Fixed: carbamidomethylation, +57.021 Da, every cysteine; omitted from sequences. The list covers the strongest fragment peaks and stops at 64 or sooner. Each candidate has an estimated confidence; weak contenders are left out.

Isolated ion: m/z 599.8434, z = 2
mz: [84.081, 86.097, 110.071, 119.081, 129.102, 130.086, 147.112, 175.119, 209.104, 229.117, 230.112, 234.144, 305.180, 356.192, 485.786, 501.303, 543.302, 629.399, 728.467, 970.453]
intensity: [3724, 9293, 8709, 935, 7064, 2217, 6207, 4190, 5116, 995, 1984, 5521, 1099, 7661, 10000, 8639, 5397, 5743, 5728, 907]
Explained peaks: 147.112 = y1 +K; 234.144 = y2 +S; 305.180 = y3 +A; 501.303 = y5 +PV; 629.399 = y6 +K; 728.467 = y7 +V; 485.786 = y9^2 +NQ; 543.302 = y10^2 +D; 229.117 = b2 +ID; 129.102 = y1-H2O; 130.086 = y1-NH3; 84.081 = imm. K-NH3; 86.097 = imm. L/I
Likeliest peptide: IDNQVKPVASK (very high, 99%)
Error: +0.4 ppm
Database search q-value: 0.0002
Protein's organism: Pseudomonas putida
Order taken from the database: N3-Q4, P7-V8

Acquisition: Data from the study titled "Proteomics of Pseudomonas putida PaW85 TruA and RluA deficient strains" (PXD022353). Taxon: Pseudomonas putida KT2440. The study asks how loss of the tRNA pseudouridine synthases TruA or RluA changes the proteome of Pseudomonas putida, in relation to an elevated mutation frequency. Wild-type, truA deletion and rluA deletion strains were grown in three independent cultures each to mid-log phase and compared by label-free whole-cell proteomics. Sample details: strain: PaW85 (KT2440 isogenic); material: whole cells; genotype: truA deletion; medium: M9 glucose + casamino acids; time: mid-log phase. Enzymatic digestion was performed using trypsin. Acquisition was done on LTQ Orbitrap XL.